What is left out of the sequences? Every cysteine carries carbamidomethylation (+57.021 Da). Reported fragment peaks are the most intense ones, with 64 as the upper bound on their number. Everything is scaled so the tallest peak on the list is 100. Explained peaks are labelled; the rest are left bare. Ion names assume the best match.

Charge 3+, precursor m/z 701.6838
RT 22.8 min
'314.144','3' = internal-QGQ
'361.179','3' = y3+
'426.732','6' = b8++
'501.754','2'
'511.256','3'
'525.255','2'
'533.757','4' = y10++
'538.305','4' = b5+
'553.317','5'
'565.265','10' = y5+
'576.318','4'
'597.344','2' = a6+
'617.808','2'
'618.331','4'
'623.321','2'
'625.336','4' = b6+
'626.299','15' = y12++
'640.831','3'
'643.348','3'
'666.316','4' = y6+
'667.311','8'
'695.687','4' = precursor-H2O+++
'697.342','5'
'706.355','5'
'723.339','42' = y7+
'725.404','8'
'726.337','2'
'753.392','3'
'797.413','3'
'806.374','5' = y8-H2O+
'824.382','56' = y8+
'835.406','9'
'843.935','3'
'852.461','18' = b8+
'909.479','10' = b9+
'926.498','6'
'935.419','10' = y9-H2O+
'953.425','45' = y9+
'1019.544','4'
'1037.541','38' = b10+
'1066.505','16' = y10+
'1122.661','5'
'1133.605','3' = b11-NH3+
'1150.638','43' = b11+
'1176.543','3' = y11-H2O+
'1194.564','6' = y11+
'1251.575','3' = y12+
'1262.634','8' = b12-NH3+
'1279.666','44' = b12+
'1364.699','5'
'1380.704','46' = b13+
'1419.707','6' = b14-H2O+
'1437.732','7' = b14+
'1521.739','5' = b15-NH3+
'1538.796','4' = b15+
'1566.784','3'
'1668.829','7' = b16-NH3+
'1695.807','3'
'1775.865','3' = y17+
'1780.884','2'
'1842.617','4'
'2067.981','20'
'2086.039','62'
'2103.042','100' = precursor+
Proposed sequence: GNRPISVQGQLETGTFGEGR - 0.98
Matched intensity: 75%
Backbone bonds with an ion: 12 of 19
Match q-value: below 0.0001
Protein's organism: Periconia digitata
Neutral mass: 2102.030 Da
Residues the ladder does not order: G1-R3, P4-I5, V7-Q8, F16-G17, E18-R20

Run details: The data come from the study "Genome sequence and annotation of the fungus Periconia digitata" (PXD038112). Organism of origin: Periconia digitata. Sample details: strain: Y3 (CNCM I-4278); material: mycelium. Digestion of the proteins employed trypsin. The spectra were recorded on timsTOF Pro.